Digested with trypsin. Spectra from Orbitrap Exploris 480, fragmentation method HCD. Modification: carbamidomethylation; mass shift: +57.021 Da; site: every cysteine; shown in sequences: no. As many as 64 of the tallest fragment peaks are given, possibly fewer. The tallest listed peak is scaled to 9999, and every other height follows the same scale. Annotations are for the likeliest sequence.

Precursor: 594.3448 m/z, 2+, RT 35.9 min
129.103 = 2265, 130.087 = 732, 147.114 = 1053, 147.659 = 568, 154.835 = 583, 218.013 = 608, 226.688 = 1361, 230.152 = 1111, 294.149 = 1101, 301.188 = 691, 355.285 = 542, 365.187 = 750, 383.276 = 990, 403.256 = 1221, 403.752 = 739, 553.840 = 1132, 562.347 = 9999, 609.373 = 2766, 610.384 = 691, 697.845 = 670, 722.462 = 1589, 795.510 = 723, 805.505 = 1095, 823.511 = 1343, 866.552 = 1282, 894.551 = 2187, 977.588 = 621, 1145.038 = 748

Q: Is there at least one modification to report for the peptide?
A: Yes: oxidation on M9.

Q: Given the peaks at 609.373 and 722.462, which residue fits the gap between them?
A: Observed difference: 113.089. Matching residue: leucine or isoleucine (L/I). Residue mass: 113.084.

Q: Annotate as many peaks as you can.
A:
147.11 → y1 +K
294.15 → y2 +M[+15.9949]
365.19 → y3 +A
383.28 → b3 +RII
609.37 → b5 +PE
722.46 → b6 +I
823.51 → b7 +T
894.55 → b8 +A
129.10 → y1-H2O
130.09 → y1-NH3
230.15 → y2-CH4SO
301.19 → y3-CH4SO
805.51 → b7-H2O
403.26 → b7-H2O^2+
403.75 → b7-NH3^2+
977.59 → b9-CH4SO
355.29 → a3
795.51 → a7
866.55 → a8
562.35 → parent-CH4SO^2+

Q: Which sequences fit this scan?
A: RIIPEITAM[+15.9949]K 99%

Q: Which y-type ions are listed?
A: y1, y2 and y3.

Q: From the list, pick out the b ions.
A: b3, b5, b6, b7 and b8.

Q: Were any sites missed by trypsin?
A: Total missed: 1 (after R1).

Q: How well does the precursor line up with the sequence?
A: The theoretical value, m/z 594.3445, yields a relative error of +0.6 ppm.